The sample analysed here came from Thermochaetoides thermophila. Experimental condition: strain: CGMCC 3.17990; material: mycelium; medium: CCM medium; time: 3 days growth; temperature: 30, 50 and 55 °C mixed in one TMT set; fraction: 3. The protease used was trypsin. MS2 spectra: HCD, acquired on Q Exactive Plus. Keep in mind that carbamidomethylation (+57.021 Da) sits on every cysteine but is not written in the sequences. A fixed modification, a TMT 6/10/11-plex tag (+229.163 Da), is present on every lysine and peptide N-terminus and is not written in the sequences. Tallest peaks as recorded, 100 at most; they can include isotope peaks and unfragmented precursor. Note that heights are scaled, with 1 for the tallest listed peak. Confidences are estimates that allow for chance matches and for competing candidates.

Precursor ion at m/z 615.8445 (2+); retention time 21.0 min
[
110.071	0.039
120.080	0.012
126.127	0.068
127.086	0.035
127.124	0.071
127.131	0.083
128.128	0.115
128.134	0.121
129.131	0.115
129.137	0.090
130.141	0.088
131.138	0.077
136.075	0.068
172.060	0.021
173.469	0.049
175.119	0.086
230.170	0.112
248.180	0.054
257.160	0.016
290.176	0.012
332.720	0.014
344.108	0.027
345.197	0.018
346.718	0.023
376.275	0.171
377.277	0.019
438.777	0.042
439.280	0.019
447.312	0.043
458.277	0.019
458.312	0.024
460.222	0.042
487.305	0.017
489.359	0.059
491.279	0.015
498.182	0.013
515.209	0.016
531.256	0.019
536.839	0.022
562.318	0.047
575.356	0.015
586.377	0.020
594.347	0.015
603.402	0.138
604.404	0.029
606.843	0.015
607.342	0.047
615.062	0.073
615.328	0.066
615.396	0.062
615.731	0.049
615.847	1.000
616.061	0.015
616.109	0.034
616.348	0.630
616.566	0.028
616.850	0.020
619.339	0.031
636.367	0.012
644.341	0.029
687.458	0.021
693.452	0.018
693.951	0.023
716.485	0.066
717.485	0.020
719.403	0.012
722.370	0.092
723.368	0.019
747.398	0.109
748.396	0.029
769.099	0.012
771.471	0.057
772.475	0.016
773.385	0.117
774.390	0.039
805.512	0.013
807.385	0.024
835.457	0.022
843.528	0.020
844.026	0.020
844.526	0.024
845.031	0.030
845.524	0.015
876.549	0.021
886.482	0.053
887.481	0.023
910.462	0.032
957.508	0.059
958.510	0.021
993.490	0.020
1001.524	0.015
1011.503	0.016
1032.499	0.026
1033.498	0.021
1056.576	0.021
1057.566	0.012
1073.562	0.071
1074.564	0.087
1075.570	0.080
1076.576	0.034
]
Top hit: DDALEIAVR - very strong, 99%
PTMs: only the fixed ones; Formula: C50[13C]4H92N13[15N]O18; Calculated monoisotopic mass: 1229.6819 Da; Matched intensity: 57%; Backbone bonds with an ion: 8 of 8; From protein: Uncharacterized protein (CTHT_0054260, G0SBP0); Position in protein: 329-337; Protein's organism: Chaetomium thermophilum; Residues the ladder does not order: none
Marked peaks: reporter (126.127), reporter (127.124), reporter (127.131), reporter (128.128), reporter (128.134), reporter (129.131), reporter (129.137), reporter (130.141), reporter (131.138), y1 (175.119), tag ion (230.170), y2-NH3 (257.160), b1 (345.197), y4 (458.312), b2 (460.222), b3 (531.256), precursor-H2O++ (606.843), precursor-NH3++ (607.342), precursor++ (615.847), a4 (616.348), b4 (644.341), y7 (771.471), y7 isotope (772.475), b5 (773.385), b5 isotope (774.390), b6 (886.482), b6 isotope (887.481), b7 (957.508), b7 isotope (958.510), b8 (1056.576)